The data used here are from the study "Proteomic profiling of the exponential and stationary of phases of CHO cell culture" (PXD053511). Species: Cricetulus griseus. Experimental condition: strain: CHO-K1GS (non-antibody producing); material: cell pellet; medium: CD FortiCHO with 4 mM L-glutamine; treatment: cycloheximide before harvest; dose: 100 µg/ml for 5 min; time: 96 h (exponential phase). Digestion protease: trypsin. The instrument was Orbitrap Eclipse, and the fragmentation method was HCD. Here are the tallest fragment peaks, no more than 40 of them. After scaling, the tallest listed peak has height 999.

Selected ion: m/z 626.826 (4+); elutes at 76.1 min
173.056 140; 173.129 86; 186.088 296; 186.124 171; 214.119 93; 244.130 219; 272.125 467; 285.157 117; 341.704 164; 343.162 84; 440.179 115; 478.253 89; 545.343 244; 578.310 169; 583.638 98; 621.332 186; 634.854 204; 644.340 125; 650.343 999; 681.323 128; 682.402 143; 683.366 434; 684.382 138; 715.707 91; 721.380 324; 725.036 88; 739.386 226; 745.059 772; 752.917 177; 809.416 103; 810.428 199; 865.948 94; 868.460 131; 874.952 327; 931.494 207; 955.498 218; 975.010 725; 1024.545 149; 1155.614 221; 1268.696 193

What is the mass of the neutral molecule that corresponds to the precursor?
Mass (neutral) 2503.275 Da, computed as (m/z − 1.00728) × 4.

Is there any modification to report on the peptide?
No modification to report.

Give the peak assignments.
{"650.34": "y18³⁺", "745.06": "y21³⁺", "975.01": "y18²⁺", "272.13": "b3", "683.37": "y19³⁺", "874.95": "y16²⁺", "721.38": "y20³⁺", "186.09": "internal-AN", "545.34": "y5", "1155.61": "y11", "244.13": "a3", "955.50": "y9", "931.49": "y17²⁺", "634.85": "y12²⁺", "810.43": "y15²⁺", "1268.70": "y12", "621.33": "y17³⁺", "752.92": "y14²⁺", "186.12": "internal-NV-CO", "578.31": "y11²⁺", "341.70": "y6²⁺", "1024.55": "y19²⁺", "682.40": "y6", "173.06": "b2", "684.38": "y13²⁺", "868.46": "y8", "285.16": "internal-VAN", "440.18": "b5-NH3", "583.64": "y16³⁺", "865.95": "y16-H2O²⁺", "214.12": "internal-NV", "478.25": "y9²⁺", "343.16": "b4"}

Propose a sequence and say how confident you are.
1) DGVANVSIEDHVISLSGEHSIIGR (99%)

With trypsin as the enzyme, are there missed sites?
No, none.

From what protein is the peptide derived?
Superoxide dismutase [Cu-Zn] (Sod1, A0A8C2MAH9), residues 93 to 116.

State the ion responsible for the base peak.
m/z 650.343: y18³⁺, the last 18 residues (SIEDHVISLSGEHSIIGR), charge 3+.